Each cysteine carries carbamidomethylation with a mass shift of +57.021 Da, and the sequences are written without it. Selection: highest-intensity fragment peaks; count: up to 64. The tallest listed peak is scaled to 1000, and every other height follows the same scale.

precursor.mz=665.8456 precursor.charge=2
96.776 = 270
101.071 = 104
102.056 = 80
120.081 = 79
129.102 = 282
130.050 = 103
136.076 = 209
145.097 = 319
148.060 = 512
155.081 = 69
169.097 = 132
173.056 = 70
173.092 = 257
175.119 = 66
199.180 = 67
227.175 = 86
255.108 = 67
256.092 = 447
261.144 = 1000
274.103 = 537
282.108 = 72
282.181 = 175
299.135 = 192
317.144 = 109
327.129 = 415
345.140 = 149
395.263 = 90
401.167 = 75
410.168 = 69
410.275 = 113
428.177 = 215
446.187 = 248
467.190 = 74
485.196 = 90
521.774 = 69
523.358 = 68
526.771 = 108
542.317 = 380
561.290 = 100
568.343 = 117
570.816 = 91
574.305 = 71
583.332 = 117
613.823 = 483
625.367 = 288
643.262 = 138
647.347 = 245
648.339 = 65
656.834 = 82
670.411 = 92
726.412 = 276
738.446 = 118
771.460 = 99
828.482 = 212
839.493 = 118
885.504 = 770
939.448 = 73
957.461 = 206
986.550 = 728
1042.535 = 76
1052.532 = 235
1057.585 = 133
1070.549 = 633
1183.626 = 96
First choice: GDTATGGTKPAILE, confident
Elemental formula: C56H95N15O22 | Monoisotopic mass: 1329.6776 Da | Precursor error: -0.7 ppm | Observed mass: 1329.677 Da | Peptide ends: one end was not made by the enzyme | Order taken from the database: G1-D2, P10-A11
Marked peaks:
148.060 → y1
261.144 → y2
542.317 → y5
670.411 → y6
771.460 → y7
828.482 → y8
885.504 → y9
986.550 → y10
1057.585 → y11
173.056 → b2
274.103 → b3
345.140 → b4
446.187 → b5
957.461 → b11
1070.549 → b12
1183.626 → b13
130.050 → y1-H2O
570.816 → y12-H2O++
256.092 → b3-H2O
327.129 → b4-H2O
428.177 → b5-H2O
485.196 → b6-H2O
643.262 → b8-H2O
939.448 → b11-H2O
1052.532 → b12-H2O
526.771 → b12-H2O++
317.144 → a4
656.834 → prec-H2O++
145.097 → int(TA-CO)
155.081 → int(TA-H2O)
169.097 → int(PA)
173.092 → int(TA)
199.180 → int(IL-CO)
227.175 → int(IL)
282.181 → int(PAI)
395.263 → int(PAIL)
410.275 → int(KPAI)
102.056 → E immonium

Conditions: Sample details: organism: Synechococcus; treatment: cyanophage infection. The protein sample was treated with trypsin for digestion. Peptides were fragmented with HCD and the spectra were recorded on Q Exactive.